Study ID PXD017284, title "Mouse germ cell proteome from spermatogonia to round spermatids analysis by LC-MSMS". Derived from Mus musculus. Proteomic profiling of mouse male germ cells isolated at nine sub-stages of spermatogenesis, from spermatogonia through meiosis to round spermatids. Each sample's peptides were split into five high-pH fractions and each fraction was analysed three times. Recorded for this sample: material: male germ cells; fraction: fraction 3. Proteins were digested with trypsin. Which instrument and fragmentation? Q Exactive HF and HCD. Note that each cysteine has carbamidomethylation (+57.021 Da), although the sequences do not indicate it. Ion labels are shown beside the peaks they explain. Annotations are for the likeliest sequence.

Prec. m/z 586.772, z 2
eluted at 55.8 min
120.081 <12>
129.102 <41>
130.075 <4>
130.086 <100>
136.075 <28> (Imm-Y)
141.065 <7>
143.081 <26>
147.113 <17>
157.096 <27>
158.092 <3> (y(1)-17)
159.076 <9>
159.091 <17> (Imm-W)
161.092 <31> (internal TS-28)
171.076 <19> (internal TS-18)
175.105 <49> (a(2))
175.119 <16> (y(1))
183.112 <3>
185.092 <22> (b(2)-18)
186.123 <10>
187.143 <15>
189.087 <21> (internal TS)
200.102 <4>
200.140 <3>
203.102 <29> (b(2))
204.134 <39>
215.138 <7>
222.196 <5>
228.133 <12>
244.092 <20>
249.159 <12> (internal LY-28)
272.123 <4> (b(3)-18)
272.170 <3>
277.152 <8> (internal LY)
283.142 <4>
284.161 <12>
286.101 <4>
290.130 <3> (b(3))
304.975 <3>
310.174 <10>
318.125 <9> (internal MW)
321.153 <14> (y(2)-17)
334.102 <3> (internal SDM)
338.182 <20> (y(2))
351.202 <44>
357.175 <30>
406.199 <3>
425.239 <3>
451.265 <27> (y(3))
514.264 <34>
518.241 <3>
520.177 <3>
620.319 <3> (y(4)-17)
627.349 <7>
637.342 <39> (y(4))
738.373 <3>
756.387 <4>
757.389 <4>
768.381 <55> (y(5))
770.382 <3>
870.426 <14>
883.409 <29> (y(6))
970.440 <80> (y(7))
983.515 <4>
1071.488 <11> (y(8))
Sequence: TTSDMWLYR
Match confidence: almost certain
Elemental formula: C52H77N13O16S | Cleavages seen: 8 of 8 | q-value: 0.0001 | Source protein: HECT-type E3 ubiquitin transferase (Herc1, E9PZP8) | Location: 2102-2110 | Organism: Mus musculus | Neutral mass: 1171.529 Da | Residues whose order the peaks leave open: none